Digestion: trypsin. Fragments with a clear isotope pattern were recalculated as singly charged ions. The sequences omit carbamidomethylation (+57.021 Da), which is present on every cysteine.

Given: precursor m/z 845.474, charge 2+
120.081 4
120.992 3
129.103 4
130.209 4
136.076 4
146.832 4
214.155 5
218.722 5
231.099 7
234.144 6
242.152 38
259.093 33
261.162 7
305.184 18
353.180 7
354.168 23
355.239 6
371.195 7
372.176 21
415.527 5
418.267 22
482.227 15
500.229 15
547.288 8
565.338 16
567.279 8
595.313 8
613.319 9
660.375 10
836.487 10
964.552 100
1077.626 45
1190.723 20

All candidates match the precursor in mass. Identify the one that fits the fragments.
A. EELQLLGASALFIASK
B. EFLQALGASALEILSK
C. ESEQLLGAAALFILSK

The answer is A. Compare the matched b and y ions: 12 for A, 1 for B and 1 for C.

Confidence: near certain
Annotated peaks:
  120.081 imm. F
  129.103 y1-H2O
  214.155 internal-LQ-CO
  231.099 a2
  234.144 y2
  242.152 internal-LQ
  259.093 b2
  261.162 internal-LF
  305.184 y3
  353.180 internal-ELQ-H2O
  354.168 b3-H2O
  371.195 internal-ELQ
  372.176 b3
  418.267 y4
  482.227 b4-H2O
  500.229 b4
  565.338 y5
  595.313 b5-H2O
  613.319 b5
  836.487 y8
  964.552 y10
  1077.626 y11
  1190.723 y12